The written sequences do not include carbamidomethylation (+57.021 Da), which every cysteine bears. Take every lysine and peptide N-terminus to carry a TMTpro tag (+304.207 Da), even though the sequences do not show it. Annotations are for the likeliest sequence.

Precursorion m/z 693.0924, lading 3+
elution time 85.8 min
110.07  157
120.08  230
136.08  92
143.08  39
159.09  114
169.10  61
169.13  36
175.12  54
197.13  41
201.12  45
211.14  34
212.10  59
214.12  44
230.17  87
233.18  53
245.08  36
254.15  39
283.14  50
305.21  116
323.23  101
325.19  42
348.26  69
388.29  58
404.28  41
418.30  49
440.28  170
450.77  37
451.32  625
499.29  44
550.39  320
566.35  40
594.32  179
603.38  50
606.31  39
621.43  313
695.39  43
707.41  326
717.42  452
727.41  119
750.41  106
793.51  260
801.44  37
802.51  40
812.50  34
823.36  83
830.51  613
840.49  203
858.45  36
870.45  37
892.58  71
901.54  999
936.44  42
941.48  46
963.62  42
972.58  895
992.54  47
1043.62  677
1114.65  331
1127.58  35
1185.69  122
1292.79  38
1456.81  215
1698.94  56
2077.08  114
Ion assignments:
143.08 internal AA
201.12 internal VT
214.12 internal AAA
305.21 whole tag
451.32 y1
550.39 y2
603.38 b3
621.43 y3
717.42 b4
793.51 y5
802.51 a5
812.50 b5-18
830.51 b5
892.58 y6
901.54 b6
963.62 y7
972.58 b7
1043.62 b8
1114.65 b9
1185.69 b10
Peptide matches: {"QGLNLAAAAAVTAAVK": "99%"}
Mods: only the fixed ones
Calculated mass: 2076.2552 Da
Precursor error: +0.1 ppm
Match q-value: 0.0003
Measured neutral mass: 2076.255 Da
Order taken from the database: Q1-L3, T12-A13

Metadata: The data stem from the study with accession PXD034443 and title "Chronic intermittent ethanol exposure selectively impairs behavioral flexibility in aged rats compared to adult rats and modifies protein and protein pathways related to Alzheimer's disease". The sample was taken from Rattus norvegicus. Conditions of this sample: material: hippocampus; time: aged (70 weeks old at start); tmt mix: ethanol gavage and water gavage rats; fraction: 18. The proteins were cleaved with trypsin. The experiment used Q Exactive HF as its mass spectrometer.